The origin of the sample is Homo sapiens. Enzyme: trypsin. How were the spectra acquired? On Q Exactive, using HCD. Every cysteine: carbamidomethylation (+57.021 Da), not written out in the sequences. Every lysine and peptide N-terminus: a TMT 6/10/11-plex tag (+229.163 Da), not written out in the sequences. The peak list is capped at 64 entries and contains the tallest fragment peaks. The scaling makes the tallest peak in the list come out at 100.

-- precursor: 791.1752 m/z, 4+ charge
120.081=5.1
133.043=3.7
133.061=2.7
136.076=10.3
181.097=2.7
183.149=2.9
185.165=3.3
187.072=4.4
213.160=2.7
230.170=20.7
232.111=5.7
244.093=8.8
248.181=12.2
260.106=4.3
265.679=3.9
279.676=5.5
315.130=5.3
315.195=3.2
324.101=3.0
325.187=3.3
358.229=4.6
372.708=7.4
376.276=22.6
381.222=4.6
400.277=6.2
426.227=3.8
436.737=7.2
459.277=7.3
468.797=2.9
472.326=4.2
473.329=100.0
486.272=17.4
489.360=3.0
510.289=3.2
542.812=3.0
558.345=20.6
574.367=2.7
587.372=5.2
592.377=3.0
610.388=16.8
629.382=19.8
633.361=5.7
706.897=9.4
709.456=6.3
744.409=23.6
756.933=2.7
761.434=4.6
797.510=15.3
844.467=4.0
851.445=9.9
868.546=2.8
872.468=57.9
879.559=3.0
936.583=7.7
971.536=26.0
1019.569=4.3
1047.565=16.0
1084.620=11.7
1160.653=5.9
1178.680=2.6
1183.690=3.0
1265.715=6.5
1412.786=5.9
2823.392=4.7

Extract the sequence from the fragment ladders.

With a charge of 4+, the precursor at m/z 791.1752 amounts to 3160.672 Da as a neutral molecule.

The y ions, taken from the C-terminus, build up from water plus a proton (19.018):
y1 376.276: +357.258 = K(+229.16)
y2 473.329: +97.053 = P
y3 610.388: +137.059 = H
y4 709.456: +99.068 = V
y6 879.559: +170.103 = a gap that could be A + V, or G + L/I
y7 936.583: +57.024 = G
y9 1178.680: +242.097 = a gap that could be N + Q
y10 1265.715: +87.035 = S
y11 1412.786: +147.071 = F
Step from the last y ion to MH+: 1748.89 = residues left unassigned

The b ladder begins at 1.007 (a proton) and is read from the N-terminus:
b1 358.229: +357.222 = Q with the terminal +229.16
b2 459.277: +101.048 = T
b3 558.345: +99.068 = V
b4 629.382: +71.037 = A
b5 744.409: +115.027 = D
b6 872.468: +128.059 = Q
b7 971.536: +99.068 = V
b8 1084.620: +113.084 = L/I
b9 1183.690: +99.070 = V

Given the precursor mass, the b ion at 1183.690 and the y ion at 1412.786 break bonds that are 566.21 apart: residues left unassigned

From these steps alone: QTVADQVLV{566.21}FS{242.097}G{170.103}VHPK. Any L could be I.

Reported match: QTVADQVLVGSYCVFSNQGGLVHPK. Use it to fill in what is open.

Gap 566.21 -> GSYC(cam)V (566.216)
Gap 242.097 -> NQ (242.102)
Gap 170.103 -> GL (170.106)
Calculated mass 3160.674 Da; observed 3160.672 Da.

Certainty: 0.99
Peaks accounted for: 120.081 immonium F | 133.043 immonium C(cam) | 136.076 immonium Y | 185.165 internal VL-CO | 187.072 internal AD | 213.160 internal VL | 230.170 cleaved tag | 232.111 internal CV-CO | 244.093 internal DQ | 260.106 internal CV | 315.130 internal ADQ | 324.101 internal YC | 358.229 b1 | 376.276 y1 | 459.277 b2 | 468.797 y7^2 | 473.329 y2 | 558.345 b3 | 592.377 y3-H2O | 610.388 y3 | 629.382 b4 | 633.361 y10^2 | 706.897 y11^2 | 709.456 y4 | 744.409 b5 | 844.467 a6 | 872.468 b6 | 879.559 y6 | 936.583 y7 | 971.536 b7 | 1084.620 b8 | 1178.680 y9 | 1183.690 b9 | 1265.715 y10 | 1412.786 y11